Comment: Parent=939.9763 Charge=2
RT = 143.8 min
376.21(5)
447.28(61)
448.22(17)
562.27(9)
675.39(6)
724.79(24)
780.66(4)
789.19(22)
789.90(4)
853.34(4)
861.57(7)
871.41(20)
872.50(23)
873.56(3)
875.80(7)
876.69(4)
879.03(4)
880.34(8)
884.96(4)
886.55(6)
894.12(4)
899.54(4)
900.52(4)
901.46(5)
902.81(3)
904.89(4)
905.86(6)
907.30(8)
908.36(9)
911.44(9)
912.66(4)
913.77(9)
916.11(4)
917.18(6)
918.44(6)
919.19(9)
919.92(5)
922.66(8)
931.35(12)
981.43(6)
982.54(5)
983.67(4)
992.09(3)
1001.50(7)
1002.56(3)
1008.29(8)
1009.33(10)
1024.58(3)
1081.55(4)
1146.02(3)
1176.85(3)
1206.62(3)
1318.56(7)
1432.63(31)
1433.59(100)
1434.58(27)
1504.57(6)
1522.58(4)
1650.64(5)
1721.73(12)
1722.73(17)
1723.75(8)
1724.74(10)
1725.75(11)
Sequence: [Acetyl]-MEESGFREPVLDAK[TMT6plex], probability 0.99
PTMs: acetylation on the N-terminus and a TMT 6/10/11-plex tag on K14; Elemental formula: C79[13C]4H132N19[15N]O27S; Calculated monoisotopic mass: 1877.9396 Da; Backbone bonds with an ion: 7 of 13; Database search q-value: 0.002; Protein match: COMM domain-containing protein 6 (Commd6, Q3V4B5); Neutral mass: 1877.938 Da; Order taken from the database: M1-E2, S4-E8, P9-V10
Annotated peaks: y(1) at 376.21, y(2) at 447.28, y(2) 13C at 448.22, y(3) at 562.27, y(4) at 675.39, y(11)++ at 724.79, y(12)++ at 789.19, y(6) at 871.41, b(8) at 1008.29, b(12) at 1432.63

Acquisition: Source species: Mus musculus. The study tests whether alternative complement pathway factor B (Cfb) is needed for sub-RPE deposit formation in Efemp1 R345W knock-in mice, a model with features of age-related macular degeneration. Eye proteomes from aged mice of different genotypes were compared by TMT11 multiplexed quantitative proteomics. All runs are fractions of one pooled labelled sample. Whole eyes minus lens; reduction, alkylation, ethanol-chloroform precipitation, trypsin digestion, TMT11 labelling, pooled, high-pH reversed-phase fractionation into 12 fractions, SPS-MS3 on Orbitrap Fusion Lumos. Proteolytic enzyme: trypsin. MS instrument: Orbitrap Fusion Lumos | fragmentation: CID. The fragment scans are low resolution (about ±0.5 m/z).